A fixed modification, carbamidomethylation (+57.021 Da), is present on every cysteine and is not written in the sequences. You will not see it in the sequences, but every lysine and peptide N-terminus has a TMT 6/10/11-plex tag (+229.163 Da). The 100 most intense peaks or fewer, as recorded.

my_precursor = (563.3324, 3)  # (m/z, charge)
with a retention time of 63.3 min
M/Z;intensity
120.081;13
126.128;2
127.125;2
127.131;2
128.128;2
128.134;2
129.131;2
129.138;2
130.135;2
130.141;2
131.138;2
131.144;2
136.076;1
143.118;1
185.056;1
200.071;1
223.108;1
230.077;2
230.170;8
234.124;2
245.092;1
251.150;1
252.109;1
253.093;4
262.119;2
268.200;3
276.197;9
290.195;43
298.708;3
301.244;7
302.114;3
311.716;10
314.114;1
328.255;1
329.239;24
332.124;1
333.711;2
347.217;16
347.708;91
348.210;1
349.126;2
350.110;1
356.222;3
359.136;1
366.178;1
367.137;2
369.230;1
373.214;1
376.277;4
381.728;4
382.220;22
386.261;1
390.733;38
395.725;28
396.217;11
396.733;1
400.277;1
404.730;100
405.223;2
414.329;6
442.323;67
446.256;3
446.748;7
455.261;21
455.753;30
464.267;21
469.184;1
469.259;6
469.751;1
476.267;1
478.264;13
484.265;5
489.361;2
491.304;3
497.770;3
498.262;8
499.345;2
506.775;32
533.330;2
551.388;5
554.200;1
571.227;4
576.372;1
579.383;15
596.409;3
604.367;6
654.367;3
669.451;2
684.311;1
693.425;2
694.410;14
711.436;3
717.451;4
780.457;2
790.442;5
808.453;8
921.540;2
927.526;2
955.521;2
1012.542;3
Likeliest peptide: GVFAIFGLYDK
Estimated probability: 85%
Alternative assignments: VGFAIFGLYDK - 5%
The order of two neighbouring residues is in doubt.
Theoretical neutral mass: 1686.9751 Da
Mass error: +0.2 ppm
Bonds covered: 8 of 10
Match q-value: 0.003
Species: Rattus norvegicus
Stretches of unproven order: G1-V2, F6-G7
Ion assignments under the best match: 376.277 -> y(1); 491.304 -> y(2); 654.367 -> y(3); 386.261 -> b(2); 533.330 -> b(3); 604.367 -> b(4); 717.451 -> b(5); 921.540 -> b(7); 576.372 -> a(4); 120.081 -> immonium F; 136.076 -> immonium Y; 230.170 -> cleaved tag; 126.128 -> reporter; 127.125 -> reporter; 127.131 -> reporter; 128.128 -> reporter; 128.134 -> reporter; 129.131 -> reporter; 129.138 -> reporter; 130.135 -> reporter; 130.141 -> reporter; 131.138 -> reporter; 131.144 -> reporter

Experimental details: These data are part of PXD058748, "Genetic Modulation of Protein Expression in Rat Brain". The sample originates from Rattus norvegicus. Conditions of this sample: material: whole brain. Digestion was done with trypsin. Mass spectrometer Orbitrap Fusion, fragmentation HCD.